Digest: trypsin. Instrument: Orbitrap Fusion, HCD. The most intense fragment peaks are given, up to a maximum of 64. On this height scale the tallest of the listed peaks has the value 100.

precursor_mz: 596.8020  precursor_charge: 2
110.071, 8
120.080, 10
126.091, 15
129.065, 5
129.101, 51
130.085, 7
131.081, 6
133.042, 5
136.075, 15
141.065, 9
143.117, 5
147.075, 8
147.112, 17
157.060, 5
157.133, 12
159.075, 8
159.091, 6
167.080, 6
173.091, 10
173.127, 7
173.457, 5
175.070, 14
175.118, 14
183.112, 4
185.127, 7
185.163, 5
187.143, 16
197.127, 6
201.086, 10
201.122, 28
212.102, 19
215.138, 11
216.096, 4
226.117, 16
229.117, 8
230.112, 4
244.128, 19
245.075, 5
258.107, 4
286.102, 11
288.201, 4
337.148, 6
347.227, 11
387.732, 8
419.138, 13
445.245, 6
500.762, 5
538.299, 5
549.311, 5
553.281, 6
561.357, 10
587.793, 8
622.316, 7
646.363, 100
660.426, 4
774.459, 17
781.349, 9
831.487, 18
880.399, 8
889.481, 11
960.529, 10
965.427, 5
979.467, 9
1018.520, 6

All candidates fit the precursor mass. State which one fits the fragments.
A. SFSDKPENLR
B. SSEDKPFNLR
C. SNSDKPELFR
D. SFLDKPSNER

Best fit: B
Matched b and y ions stand at 3 for A, 12 for B, 2 for C and 2 for D.

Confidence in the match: high
Fragment ions:
imm F 120.080
a2 147.075
b2-H2O 157.060
b2 175.070
y1 175.118
b3-H2O 286.102
y2 288.201
y6++ 387.732
b4 419.138
y7++ 445.245
y8-H2O++ 500.762
y4 549.311
y9++ 553.281
p-H2O++ 587.793
y5 646.363
y6 774.459
y7 889.481
y8 1018.520